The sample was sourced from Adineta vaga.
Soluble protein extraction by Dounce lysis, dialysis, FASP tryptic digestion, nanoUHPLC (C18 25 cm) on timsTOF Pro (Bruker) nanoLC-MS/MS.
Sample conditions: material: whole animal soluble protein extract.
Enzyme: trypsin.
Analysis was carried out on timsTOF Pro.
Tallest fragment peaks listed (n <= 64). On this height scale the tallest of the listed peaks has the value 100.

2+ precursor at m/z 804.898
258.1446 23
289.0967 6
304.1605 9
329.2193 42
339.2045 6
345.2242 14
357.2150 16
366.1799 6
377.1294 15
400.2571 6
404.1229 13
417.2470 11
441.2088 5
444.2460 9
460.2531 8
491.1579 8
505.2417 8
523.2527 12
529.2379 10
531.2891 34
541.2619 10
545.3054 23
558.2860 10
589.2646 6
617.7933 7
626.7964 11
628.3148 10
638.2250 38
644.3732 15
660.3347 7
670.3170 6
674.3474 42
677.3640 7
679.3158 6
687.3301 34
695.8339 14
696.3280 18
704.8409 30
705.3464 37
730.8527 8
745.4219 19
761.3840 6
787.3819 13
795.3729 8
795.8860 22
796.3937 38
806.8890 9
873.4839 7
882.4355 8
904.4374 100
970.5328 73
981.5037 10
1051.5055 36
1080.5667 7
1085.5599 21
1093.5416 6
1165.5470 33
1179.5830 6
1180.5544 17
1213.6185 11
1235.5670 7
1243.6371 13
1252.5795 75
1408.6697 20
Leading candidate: SIGVSNFTEEQLER, probability 0.99
Modified residues: none
Monoisotopic mass: 1607.7791 Da
Neutral mass: 1607.781 Da
Stretches of unproven order: T8-E9, E13-R14
Matched peaks: [(258.1446, "b3"), (304.1605, "y2"), (329.2193, "a4"), (339.2045, "b4-H2O"), (357.2150, "b4"), (417.2470, "y3"), (444.2460, "b5"), (541.2619, "b6-NH3"), (545.3054, "y4"), (558.2860, "b6"), (617.7933, "y10-H2O^2"), (626.7964, "y10^2"), (674.3474, "y5"), (695.8339, "y12-H2O^2"), (696.3280, "y12-NH3^2"), (704.8409, "y12^2"), (705.3464, "y12^2 iso1"), (761.3840, "y13^2"), (795.8860, "parent-H2O^2"), (796.3937, "parent-H2O^2 iso1"), (904.4374, "y7"), (1051.5055, "y8"), (1165.5470, "y9"), (1235.5670, "y10-NH3"), (1252.5795, "y10"), (1408.6697, "y12")]
Likely also present: FSC[+57.0215]QDPQTLADGLR, 2+, precursor 804.38. Ions: y3 345.2242, y4 460.2531, y5 531.2891, b5 638.2250, y6 644.3732, y7 745.4219, y8 873.4839, y9 970.5328, y10 1085.5599, y11 1213.6185